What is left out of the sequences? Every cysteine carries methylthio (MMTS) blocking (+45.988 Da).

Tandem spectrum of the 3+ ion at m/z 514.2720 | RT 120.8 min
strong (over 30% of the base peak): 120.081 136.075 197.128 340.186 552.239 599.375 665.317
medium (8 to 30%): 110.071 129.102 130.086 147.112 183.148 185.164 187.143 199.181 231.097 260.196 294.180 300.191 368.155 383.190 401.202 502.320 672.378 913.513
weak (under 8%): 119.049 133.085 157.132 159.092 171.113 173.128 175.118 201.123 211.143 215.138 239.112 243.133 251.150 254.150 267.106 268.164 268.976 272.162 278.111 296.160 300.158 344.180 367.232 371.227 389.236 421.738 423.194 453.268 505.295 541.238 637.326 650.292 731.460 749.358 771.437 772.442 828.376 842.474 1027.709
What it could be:
1) DGLHEIYNPLEIK, probability 99%
Precursor mass error: +0.6 ppm | Intensity explained: 59% | Cleavages seen: 9 of 12 | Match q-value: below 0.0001 | Protein: Glucose N-acetyltransferase 1 (GNT1, Q12096) | Protein positions: 50-62 | Observed mass: 1539.794 Da
Peak assignments:
110.071	imm H
129.102	y1-H2O
130.086	y1-NH3
136.075	imm Y
147.112	y1
171.113	int(GL)
183.148	int(PL-CO)
211.143	int(PL)
215.138	int(EI-CO)
239.112	int(HE-CO)
243.133	int(EI)
251.150	int(LH)
260.196	y2
267.106	int(HE)
278.111	int(YN)
300.191	y5^2
340.186	int(PLE)
371.227	y3-H2O
389.236	y3
423.194	b4
453.268	int(PLEI)
502.320	y4
552.239	b5
599.375	y5
637.326	a6
665.317	b6
828.376	b7

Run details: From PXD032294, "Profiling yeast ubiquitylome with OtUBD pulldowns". Derived from Saccharomyces cerevisiae. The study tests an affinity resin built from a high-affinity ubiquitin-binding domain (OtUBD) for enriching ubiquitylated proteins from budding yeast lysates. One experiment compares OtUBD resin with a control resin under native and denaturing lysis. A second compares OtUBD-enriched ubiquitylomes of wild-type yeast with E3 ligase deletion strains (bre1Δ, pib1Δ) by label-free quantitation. Experimental condition: material: whole cell lysate, affinity pulldown eluate; medium: YPD; time: mid-exponential phase. The proteins had been digested by trypsin. What were the spectra measured on? Q Exactive.